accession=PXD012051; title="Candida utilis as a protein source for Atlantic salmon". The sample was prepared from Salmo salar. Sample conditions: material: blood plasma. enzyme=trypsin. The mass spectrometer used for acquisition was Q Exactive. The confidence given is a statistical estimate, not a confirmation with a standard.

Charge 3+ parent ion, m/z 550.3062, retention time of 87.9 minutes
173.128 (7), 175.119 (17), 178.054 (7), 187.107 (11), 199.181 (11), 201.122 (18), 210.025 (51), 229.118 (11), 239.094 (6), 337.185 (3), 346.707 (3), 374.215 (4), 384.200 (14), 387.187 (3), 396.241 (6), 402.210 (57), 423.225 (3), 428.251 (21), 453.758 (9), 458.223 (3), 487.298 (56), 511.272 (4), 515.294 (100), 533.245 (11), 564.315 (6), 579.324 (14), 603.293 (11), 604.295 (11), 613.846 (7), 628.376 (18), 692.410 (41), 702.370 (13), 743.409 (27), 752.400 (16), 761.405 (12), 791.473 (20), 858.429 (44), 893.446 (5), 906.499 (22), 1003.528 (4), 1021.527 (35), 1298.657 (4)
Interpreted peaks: 423.23 -> y3 +FEK | 579.32 -> y4 +R | 692.41 -> y5 +L | 346.71 -> y5 2+ | 791.47 -> y6 +V | 396.24 -> y6 2+ | 906.50 -> y7 +D | 453.76 -> y7 2+ | 1021.53 -> y8 +D | 511.27 -> y8 2+ | 402.21 -> b4 | 515.29 -> b5 +I | 628.38 -> b6 +L | 743.41 -> b7 +D | 858.43 -> b8 +D | 613.85 -> b11 2+ +VLR | 1003.53 -> y8-H2O | 384.20 -> b4-H2O | 374.22 -> a4 | 487.30 -> a5 | 173.13 -> int SI-CO | 201.12 -> int SI | 229.12 -> int LD
Potential peptides:
1. RSASILDDVLRFEK [secure, 99%]
Modifications: none
Formula: C72H121N21O23
Share of listed intensity explained: 70%
Backbone bonds with an ion: 8 of 13
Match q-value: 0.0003
From protein: Fibrinogen gamma chain (fgg, A0A1S3RF10)
Protein's organism: Salmo salar